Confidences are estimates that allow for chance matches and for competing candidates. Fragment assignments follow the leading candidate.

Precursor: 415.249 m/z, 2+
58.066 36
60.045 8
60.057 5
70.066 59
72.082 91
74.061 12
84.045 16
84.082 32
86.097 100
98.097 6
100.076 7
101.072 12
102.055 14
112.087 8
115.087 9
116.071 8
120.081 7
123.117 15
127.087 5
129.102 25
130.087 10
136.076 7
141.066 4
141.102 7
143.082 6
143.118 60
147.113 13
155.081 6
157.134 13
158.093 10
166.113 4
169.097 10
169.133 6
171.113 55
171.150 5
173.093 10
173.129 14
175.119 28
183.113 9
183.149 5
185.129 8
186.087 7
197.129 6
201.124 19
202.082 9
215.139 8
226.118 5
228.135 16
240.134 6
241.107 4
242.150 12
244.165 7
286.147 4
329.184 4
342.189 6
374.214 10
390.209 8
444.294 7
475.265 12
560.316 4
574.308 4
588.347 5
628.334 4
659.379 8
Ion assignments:
72.082: immonium V
74.061: immonium T
86.097: immonium L/I
112.087: immonium R-NH3
115.087: internal AA-CO
143.082: internal AA
143.118: a2
155.081: internal TA-H2O
157.134: internal AL-CO
158.093: y1-NH3
171.113: b2
173.093: internal TA
175.119: y1
185.129: internal AL
197.129: internal LT-H2O
215.139: internal LT
242.150: b3
286.147: y3-NH3
374.214: y4
475.265: y5
588.347: y6
659.379: y7
Top candidate: VAALTAAGR
Assignment confidence: 99%
Intensity explained: 51%
Backbone bonds with an ion: 5 of 8
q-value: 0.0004
Source protein: Bifunctional protein FolD (folD, A0QSY5)
Organism: Mycolicibacterium smegmatis
Neutral mass: 828.483 Da
Residues whose order the peaks leave open: V1-A2, A6-G8

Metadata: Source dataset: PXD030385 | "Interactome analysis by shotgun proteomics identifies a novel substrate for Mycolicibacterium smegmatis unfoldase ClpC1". Sample origin: Mycolicibacterium smegmatis MC2 155. Sample details: strain: MC2155; treatment: anti-FLAG co-immunoprecipitation. Digest: trypsin. Spectrometer: Q Exactive.